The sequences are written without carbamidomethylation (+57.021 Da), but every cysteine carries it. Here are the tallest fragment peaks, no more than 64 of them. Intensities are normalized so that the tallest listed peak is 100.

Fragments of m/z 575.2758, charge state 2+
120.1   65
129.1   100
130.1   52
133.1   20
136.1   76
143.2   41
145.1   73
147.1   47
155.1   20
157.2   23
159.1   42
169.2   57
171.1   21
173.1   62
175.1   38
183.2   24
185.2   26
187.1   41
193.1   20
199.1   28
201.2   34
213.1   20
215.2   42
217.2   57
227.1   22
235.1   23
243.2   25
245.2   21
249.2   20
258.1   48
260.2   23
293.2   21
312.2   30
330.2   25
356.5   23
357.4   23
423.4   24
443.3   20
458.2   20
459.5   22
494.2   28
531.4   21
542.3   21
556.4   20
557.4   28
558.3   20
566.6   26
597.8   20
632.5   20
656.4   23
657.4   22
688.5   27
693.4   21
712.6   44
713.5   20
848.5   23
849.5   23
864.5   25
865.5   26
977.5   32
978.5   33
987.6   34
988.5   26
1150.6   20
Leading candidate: TAEDYFYLK, probability 99%
Explained intensity: 29% | Bond coverage: 5 of 8 | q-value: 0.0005 | From protein: Unconventional myosin-VI (A0A913X8S3) | Protein's organism: Exaiptasia diaphana | Precursor neutral mass: 1148.537 Da
Peak annotations: 129.1 [y1-H2O], 136.1 [immonium Y], 145.1 [a2], 120.1 [immonium F], 173.1 [b2], 147.1 [y1], 977.5 [y7], 566.6 [parent-H2O++], 243.2 [y2-NH3], 423.4 [y3], 260.2 [y2], 848.5 [y6], 155.1 [b2-H2O]

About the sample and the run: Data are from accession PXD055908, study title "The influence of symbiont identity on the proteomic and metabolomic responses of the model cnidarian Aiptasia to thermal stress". Organism: Exaiptasia diaphana. Recorded for this sample: material: host tissue fraction (symbionts removed). Digestion: trypsin. Fragment spectra were generated by HCD and measured on Orbitrap Fusion Lumos. Low-resolution MS/MS; allow 0.5 m/z on fragment masses.